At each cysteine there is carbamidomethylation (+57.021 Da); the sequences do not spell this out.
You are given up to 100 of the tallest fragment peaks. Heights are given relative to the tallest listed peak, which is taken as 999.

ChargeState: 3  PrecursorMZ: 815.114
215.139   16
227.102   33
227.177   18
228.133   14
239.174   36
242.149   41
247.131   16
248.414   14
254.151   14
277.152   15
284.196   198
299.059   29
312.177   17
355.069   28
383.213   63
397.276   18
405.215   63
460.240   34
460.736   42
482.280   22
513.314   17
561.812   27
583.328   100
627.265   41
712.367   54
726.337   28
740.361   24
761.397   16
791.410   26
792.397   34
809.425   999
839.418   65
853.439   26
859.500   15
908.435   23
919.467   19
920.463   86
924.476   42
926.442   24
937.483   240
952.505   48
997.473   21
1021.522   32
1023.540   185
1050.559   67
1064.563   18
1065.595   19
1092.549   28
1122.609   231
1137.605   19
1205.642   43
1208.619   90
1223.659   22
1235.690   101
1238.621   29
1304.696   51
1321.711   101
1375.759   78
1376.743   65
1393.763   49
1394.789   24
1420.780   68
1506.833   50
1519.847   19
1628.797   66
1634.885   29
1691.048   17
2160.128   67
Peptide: AVIITDSSHVVLSAIQPETVAHR, 99%
Mods: none | Monoisotopic mass: 2442.3231 Da | Bonds covered: 14 of 22 | Source protein: Putative regulatory protein SYNPCC7002_A1845 (SYNPCC7002_A1845, B1XQ51) | Position in protein: 54-76 | Precursor neutral mass: 2442.320 Da | Residues the ladder does not order: A1-I3, T5-H9, S13-A14, H22-R23
Fragment assignments: 215.139 -> internal IT; 227.102 -> internal PE; 242.149 -> internal IQ; 284.196 -> b3; 312.177 -> y2; 383.213 -> y3; 397.276 -> b4; 405.215 -> y7^2; 460.240 -> y8-H2O^2; 460.736 -> y8-NH3^2; 482.280 -> y4; 561.812 -> b11^2; 583.328 -> y5; 712.367 -> y6; 791.410 -> y7-H2O; 792.397 -> y7-NH3; 809.425 -> y7; 919.467 -> y8-H2O; 920.463 -> y8-NH3; 924.476 -> b9; 937.483 -> y8; 1023.540 -> b10; 1050.559 -> y9; 1122.609 -> b11; 1208.619 -> y11; 1235.690 -> b12; 1304.696 -> b13-H2O; 1321.711 -> y12; 1375.759 -> b14-H2O; 1393.763 -> b14; 1420.780 -> y13; 1506.833 -> b15; 1519.847 -> y14; 1634.885 -> b16; 2160.128 -> y20

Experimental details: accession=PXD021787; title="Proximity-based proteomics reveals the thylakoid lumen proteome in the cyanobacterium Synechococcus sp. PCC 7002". Organisms in this study: Synechococcus sp. and Picosynechococcus sp. PCC 7002. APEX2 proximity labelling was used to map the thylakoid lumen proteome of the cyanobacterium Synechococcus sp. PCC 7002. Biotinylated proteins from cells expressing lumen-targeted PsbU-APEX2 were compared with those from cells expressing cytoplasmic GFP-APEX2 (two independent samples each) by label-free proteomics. Sample conditions: strain: PCC 7002; material: cells; medium: A+ medium, 37 °C, continuous light; treatment: biotin-phenol 2.5 mM 30 min then H2O2 10 mM 1 min (APEX2 labelling); extract: streptavidin enrichment of biotinylated proteins, on-bead trypsin digest. Cleavage enzyme: trypsin. Spectra from Q Exactive HF-X. These are deconvoluted peaks, so an ion of higher charge, the precursor included, can appear at its 1+ m/z.